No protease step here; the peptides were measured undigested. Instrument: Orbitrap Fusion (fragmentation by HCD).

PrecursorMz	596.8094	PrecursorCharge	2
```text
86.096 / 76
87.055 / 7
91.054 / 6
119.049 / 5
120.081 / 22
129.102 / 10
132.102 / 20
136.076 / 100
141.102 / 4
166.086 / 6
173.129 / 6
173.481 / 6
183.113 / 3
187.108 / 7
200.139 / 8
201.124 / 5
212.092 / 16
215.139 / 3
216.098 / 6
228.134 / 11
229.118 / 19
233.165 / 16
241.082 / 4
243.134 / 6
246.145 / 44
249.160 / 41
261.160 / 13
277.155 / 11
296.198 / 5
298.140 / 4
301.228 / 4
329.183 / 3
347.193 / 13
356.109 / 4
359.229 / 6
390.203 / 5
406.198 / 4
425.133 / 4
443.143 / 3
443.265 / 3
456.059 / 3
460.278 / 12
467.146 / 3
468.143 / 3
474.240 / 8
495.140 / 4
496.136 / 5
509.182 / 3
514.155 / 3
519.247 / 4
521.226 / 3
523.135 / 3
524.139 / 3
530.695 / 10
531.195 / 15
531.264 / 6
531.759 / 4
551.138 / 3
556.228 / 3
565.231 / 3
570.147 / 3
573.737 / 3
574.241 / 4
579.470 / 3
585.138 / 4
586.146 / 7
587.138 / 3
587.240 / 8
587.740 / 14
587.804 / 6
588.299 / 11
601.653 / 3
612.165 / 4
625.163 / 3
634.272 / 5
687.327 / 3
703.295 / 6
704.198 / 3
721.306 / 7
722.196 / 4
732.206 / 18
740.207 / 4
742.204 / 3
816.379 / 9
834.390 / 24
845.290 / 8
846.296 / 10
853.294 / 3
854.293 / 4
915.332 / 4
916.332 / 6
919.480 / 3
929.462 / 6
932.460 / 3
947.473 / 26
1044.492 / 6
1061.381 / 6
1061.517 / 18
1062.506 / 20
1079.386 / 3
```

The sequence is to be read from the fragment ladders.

At charge 2+, a precursor m/z of 596.8094 gives a neutral mass of 1191.604 Da.

y series read C-terminus first; origin at water plus a proton (19.018):
y1 132.102: +113.084 = L/I
y2 246.145: +114.043 = N
y3 359.229: +113.084 = L/I
y? 932.460: +573.231 = a gap, not read here
Last y -> MH+ (whole peptide): 260.15 = tentatively F + L/I, order unknown

Reading from the N-terminal end, the b series starts at a proton (1.007):
b2 261.160: +260.153 = tentatively F + L/I, order unknown
b3 390.203: +129.043 = E
b4 519.247: +129.044 = E
b5 634.272: +115.025 = D
b6 721.306: +87.034 = S
b7 834.390: +113.084 = L/I
b8 947.473: +113.083 = L/I
b9 1061.517: +114.044 = N
MH+ minus water minus the last b ion: 113.08 = L/I

What the steps support is <260.153>EEDSLLNL; they leave the rest open. Read L as L or I.

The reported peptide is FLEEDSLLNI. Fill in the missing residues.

260.153 Da is FL, whose residues add up to 260.152.
Its calculated mass is 1191.602 Da, and the precursor gives 1191.604.

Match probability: 99%
Peak identities: y1 at 132.102, y2 at 246.145, y3 at 359.229, y8 at 932.460, b2 at 261.160, b3 at 390.203, b4 at 519.247, b5 at 634.272, b6 at 721.306, b7 at 834.390, b8 at 947.473, b9 at 1061.517, y2-H2O at 228.134, y2-NH3 at 229.118, b6-H2O at 703.295, b7-H2O at 816.379, b8-H2O at 929.462, b9-NH3 at 1044.492, a2 at 233.165, a8 at 919.480, precursor-H2O^2 at 587.804, precursor-NH3^2 at 588.299, immonium L/I at 86.096, immonium N at 87.055, immonium F at 120.081